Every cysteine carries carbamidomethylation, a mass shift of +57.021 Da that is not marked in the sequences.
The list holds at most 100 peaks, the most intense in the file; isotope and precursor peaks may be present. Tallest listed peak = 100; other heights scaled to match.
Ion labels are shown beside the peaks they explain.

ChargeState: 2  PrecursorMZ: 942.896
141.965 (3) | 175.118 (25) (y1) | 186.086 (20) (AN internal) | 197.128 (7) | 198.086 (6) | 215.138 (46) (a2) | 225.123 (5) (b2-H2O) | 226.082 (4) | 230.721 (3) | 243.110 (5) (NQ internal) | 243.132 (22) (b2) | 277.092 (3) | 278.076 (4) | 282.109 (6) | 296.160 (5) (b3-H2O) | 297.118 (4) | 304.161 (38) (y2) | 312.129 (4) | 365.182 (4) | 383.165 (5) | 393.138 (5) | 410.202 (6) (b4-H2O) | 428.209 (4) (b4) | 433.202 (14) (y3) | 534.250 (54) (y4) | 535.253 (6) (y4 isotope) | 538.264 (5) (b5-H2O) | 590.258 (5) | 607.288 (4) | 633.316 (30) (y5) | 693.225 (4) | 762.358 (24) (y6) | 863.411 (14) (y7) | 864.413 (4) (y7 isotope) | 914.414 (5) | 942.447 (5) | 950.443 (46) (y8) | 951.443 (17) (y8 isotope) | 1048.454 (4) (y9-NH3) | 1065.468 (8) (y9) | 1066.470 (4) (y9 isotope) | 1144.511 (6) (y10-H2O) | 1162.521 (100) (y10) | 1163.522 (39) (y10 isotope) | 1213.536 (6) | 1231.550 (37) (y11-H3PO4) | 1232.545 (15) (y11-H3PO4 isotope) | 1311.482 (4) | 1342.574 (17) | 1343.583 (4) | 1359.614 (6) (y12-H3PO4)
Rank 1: EIANQS[Phospho]PDSTEVTEER - almost certain, 99%
Molecular formula: C72H118N21O36P

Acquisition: This one is from Xenopus tropicalis. Experimental condition: material: embryos; time: stage 24; genotype: emc1 knockdown (morpholino); treatment: emc1 morpholino. Acquisition instrument: Q Exactive.